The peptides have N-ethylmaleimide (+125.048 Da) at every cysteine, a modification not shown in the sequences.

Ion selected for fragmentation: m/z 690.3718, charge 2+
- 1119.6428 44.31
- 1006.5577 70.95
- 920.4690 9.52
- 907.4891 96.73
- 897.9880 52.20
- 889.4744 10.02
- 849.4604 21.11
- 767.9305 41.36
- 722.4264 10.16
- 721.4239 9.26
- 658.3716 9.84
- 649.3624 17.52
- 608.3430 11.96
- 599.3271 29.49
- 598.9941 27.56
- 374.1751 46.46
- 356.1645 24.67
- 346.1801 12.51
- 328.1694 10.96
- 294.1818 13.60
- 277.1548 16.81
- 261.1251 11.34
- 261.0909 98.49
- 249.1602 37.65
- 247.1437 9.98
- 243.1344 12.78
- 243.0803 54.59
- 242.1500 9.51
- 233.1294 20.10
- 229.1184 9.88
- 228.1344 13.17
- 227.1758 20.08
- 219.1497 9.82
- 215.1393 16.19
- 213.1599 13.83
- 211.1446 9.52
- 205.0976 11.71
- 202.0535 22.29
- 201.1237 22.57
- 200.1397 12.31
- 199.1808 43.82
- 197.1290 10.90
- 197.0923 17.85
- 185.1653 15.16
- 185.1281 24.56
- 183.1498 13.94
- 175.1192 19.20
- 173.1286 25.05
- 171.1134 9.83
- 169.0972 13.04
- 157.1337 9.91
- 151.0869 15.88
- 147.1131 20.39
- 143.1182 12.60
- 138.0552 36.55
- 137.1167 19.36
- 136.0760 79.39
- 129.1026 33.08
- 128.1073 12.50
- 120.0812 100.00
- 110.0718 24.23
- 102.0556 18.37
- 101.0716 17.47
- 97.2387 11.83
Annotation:
m/z 120.0812: F immonium
m/z 261.0909: b2
m/z 907.4891: y8
m/z 1006.5577: y9
m/z 243.0803: b2-H2O
m/z 374.1751: b3
m/z 1119.6428: y10
m/z 129.1026: y1-H2O
m/z 356.1645: b3-H2O
m/z 147.1131: y1
m/z 102.0556: E immonium
m/z 197.0923: b2-CH4SO
m/z 277.1548: y2-NH3
m/z 294.1818: y2
m/z 346.1801: a3
m/z 608.3430: y5
m/z 889.4744: y8-H2O
m/z 658.3716: p-CH4SO²⁺
m/z 721.4239: y6
What it could be: {"[Acetyl]-AM[Oxidation]IVGEITNVFK": 0.80}
Neutral mass: 1378.729 Da

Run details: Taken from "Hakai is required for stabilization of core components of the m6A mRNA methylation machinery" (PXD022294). Sample organism: Drosophila melanogaster. Sample conditions: strain: S2R+; material: cells; silac mix: Hakai knockdown (heavy) vs lacZ control knockdown (light), forward. The peptides result from digestion with trypsin. Data were collected with HCD fragmentation on Q Exactive Plus.